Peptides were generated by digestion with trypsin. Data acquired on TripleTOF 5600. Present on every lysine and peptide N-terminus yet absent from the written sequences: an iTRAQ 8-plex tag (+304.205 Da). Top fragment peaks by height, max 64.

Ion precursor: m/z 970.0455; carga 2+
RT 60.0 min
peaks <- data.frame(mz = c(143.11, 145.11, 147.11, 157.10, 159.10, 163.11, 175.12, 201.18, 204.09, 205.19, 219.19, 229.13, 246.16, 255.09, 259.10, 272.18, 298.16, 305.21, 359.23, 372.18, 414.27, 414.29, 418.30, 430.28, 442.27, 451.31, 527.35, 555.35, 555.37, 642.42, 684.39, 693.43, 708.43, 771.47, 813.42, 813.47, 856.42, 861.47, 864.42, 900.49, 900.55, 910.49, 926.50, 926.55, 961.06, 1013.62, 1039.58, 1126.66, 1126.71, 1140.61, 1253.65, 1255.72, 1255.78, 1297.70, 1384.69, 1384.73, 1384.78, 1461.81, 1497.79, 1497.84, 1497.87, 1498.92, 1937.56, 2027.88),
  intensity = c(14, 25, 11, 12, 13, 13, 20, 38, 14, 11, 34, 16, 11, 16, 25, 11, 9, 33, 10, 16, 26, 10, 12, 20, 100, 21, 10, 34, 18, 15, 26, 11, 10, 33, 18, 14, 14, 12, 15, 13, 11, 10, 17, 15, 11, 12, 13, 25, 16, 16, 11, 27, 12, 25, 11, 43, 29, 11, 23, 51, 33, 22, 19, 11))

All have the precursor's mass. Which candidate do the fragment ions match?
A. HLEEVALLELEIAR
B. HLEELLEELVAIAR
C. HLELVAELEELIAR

B fits best.

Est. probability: 99%
What each peak is:
ion	m/z
b1	442.27
y13	1497.84
b2	555.35
y7	771.47
y12	1384.78
y11	1255.72
b3	684.39
a1	414.27
y10	1126.66
b8	1297.70
y1	175.12
y4	430.28
b4	813.42
b5	926.50
y2-NH3	229.13
y6	642.42
y8	900.49
b6	1039.58
prec-H2O++	961.06
y3	359.23
a2	527.35